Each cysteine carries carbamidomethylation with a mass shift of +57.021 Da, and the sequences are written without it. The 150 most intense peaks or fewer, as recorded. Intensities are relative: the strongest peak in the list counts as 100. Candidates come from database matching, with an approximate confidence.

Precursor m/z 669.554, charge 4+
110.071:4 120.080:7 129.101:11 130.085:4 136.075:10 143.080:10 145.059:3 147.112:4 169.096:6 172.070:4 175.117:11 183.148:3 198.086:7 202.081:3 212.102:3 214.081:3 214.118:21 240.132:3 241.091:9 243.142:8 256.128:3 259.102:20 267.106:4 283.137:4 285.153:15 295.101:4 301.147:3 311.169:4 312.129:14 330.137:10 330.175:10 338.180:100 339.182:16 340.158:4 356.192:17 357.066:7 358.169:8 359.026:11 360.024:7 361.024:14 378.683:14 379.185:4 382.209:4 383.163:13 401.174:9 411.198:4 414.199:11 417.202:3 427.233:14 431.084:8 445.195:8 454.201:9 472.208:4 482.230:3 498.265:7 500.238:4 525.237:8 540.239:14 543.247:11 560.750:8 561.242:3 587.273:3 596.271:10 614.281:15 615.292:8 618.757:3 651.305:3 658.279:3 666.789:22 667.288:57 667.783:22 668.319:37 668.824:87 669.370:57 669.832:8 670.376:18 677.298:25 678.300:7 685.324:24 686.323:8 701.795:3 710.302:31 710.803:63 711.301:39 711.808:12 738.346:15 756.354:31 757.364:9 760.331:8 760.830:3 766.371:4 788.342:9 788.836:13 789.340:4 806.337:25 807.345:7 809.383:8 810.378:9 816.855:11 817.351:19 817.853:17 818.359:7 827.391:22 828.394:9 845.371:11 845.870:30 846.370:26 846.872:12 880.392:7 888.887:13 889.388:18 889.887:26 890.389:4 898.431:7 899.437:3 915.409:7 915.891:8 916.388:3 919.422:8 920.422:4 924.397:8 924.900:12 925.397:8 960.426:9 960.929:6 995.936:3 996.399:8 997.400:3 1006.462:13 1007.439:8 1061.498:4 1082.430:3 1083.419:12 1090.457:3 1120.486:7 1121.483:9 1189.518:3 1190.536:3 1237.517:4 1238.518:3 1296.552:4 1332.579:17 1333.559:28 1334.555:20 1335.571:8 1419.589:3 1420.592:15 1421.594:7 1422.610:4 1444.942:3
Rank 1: GGGSAAAAAAAAASGGGVSPDN[Deamidated]SIEHSDYR - 0.90
Modifications: deamidation on N22
Elemental formula: C108H167N35O45
Calculated mass: 2674.1855 Da
Cleavages seen: 26 of 29
From protein: Pre-B-cell leukemia transcription factor 2 (PBX2, P40425)
Protein positions: 133-162
Taxon: Homo sapiens
Neutral mass: 2674.187 Da
Residues whose order the peaks leave open: S27-D28
Ion assignments: 175.12 (y1); 338.18 (y2); 540.24 (y4); 677.30 (y5); 806.34 (y6); 919.42 (y7); 1006.46 (y8); 1121.48 (y9); 561.24 (y9^2); 618.76 (y10^2); 1333.56 (y11); 667.29 (y11^2); 445.20 (y11^3); 1420.59 (y12); 710.80 (y12^2); 760.33 (y13^2); 788.84 (y14^2); 817.35 (y15^2); 845.87 (y16^2); 889.39 (y17^2); 924.90 (y18^2); 960.43 (y19^2); 995.94 (y20^2); 172.07 (b3); 259.10 (b4); 330.14 (b5); 401.17 (b6); 472.21 (b7); 543.25 (b8); 614.28 (b9); 685.32 (b10); 756.35 (b11); 827.39 (b12); 898.43 (b13); 788.34 (y6-H2O); 658.28 (y11-H2O^2); 701.80 (y12-H2O^2); 880.39 (y17-H2O^2); 915.89 (y18-H2O^2); 241.09 (b4-H2O); 312.13 (b5-H2O); 383.16 (b6-H2O); 454.20 (b7-H2O); 525.24 (b8-H2O); 596.27 (b9-H2O); 738.35 (b11-H2O); 809.38 (b12-H2O); 143.08 (internal-AA); 145.06 (internal-GS); 202.08 (internal-GGS); 214.12 (internal-AAA); 267.11 (internal-EH); 285.15 (internal-AAAA); 301.15 (internal-SAAA); 110.07 (imm. H); 136.08 (imm. Y); 339.18 (y2 isotope); 678.30 (y5 isotope); 686.32 (b10 isotope); 711.30 (y12^2 isotope); 711.81 (y12^2 2nd isotope); 760.83 (y13^2 isotope); 789.34 (y14^2 isotope); 807.35 (y6 isotope); 817.85 (y15^2 isotope); 818.36 (y15^2 2nd isotope); 828.39 (b12 isotope); 846.37 (y16^2 isotope); 846.87 (y16^2 2nd isotope); 889.89 (y17^2 isotope); 890.39 (y17^2 2nd isotope); 899.44 (b13 isotope); 916.39 (y18-H2O^2 isotope); 920.42 (y7 isotope); 925.40 (y18^2 isotope); 960.93 (y19^2 isotope); 1334.56 (y11 isotope); 1421.59 (y12 isotope)

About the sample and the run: organism=Homo sapiens. The peptides come from proteins digested with trypsin. Fragmentation was carried out by HCD.